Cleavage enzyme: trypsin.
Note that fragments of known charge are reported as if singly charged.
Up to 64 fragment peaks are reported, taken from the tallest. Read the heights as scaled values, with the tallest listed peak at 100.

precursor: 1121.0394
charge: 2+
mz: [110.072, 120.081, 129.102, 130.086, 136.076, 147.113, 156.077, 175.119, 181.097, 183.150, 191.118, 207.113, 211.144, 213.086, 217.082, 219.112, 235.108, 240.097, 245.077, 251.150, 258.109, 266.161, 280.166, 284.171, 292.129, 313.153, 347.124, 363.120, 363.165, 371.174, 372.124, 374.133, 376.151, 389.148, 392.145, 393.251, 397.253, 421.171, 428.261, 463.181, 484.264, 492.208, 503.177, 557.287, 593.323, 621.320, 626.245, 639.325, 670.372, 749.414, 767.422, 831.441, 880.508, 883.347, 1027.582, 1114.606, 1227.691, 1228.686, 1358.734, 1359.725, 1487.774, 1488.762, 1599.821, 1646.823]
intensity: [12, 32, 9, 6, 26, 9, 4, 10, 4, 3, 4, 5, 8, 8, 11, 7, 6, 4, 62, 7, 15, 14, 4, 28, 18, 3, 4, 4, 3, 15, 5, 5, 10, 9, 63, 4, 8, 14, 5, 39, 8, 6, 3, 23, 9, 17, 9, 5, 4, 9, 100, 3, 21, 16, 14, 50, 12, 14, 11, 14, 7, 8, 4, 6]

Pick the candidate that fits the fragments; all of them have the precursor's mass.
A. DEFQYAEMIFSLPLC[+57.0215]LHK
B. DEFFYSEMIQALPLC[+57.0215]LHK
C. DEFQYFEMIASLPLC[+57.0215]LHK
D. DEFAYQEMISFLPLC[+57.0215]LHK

Choose D, DEFAYQEMISFLPLC[+57.0215]LHK.

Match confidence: high
Marked peaks:
immonium H 110.072
immonium F 120.081
y1-18 129.102
y1-17 130.086
immonium Y 136.076
y1 147.113
int LP-28 183.150
int FA-28 191.118
int AY-28 207.113
int LP 211.144
a2 217.082
int FA 219.112
int AY 235.108
int QE-18 240.097
b2 245.077
int LH 251.150
int QE 258.109
y2-18 266.161
y2 284.171
int YQ 292.129
int AYQ 363.165
int PLC[+57.0215] 371.174
b3-18 374.133
int QEM 389.148
b3 392.145
y3 397.253
int YQE 421.171
b4 463.181
int AYQE 492.208
y4 557.287
int PLC[+57.0215]LH 621.320
b5 626.245
y5 670.372
y6 767.422
y7 880.508
b7 883.347
y8 1027.582
y9 1114.606
y10 1227.691
y10 iso1 1228.686
y11 1358.734
y12 1487.774